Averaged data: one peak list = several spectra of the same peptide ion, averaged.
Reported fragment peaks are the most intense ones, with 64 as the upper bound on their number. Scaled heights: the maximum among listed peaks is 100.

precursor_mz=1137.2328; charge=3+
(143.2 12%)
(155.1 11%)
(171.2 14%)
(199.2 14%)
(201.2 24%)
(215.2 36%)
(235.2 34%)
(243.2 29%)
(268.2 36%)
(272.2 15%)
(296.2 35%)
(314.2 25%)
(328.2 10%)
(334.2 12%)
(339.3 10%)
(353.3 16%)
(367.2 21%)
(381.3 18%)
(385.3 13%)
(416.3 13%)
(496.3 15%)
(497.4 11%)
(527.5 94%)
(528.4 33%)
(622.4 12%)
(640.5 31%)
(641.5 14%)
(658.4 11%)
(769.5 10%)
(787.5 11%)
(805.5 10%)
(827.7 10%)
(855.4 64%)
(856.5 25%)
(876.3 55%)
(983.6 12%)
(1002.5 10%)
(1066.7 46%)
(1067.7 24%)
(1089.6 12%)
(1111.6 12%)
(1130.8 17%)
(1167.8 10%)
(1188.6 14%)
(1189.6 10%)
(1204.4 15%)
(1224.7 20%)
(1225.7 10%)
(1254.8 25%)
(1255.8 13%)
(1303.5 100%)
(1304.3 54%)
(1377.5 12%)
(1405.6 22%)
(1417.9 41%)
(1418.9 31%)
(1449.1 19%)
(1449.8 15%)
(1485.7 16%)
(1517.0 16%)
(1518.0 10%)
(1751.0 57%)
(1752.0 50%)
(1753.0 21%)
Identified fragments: 527.5: y5, 640.5: y6 +L, 769.5: y7 +E, 1066.7: y10 +PSL, 1167.8: y11 +T, 1254.8: y12 +S, 1417.9: y13 +Y, 1517.0: y14 +V, 827.7: y15^2 +H, 1751.0: y16 +P, 876.3: y16^2, 1130.8: y21^2, 1204.4: y22^2 +F, 1303.5: y24^2 +PT, 1405.6: y26^2 +GF, 1449.1: y27^2 +S, 243.2: b2 +EL, 314.2: b3 +A, 385.3: b4 +A, 658.4: b7 +ESG, 805.5: b8 +F, 296.2: b3-18, 367.2: b4-18, 496.3: b5-18, 787.5: b8-18, 215.2: a2, 528.4: y5+i, 641.5: y6+i, 1067.7: y10+i, 1255.8: y12+i, 1418.9: y13+i, 1518.0: y14+i, 1752.0: y16+i
Assignment: ELAAESGFPTFSSYGDPHVYSTPSLELPGLIK (high)
Modified residues: none | Elemental formula: C157H233N35O50 | Theoretical neutral mass: 3408.6766 Da | Intensity explained: 63% | Bonds covered: 19 of 31 | Order taken from the database: E1-L2, P9-T10, S12-D16, P23-L25, P28-K32

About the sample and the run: In terms of species, the sample is from Zea mays. The peptide ions were fragmented by HCD. Fragments were measured at unit resolution, so match them within 0.5 m/z.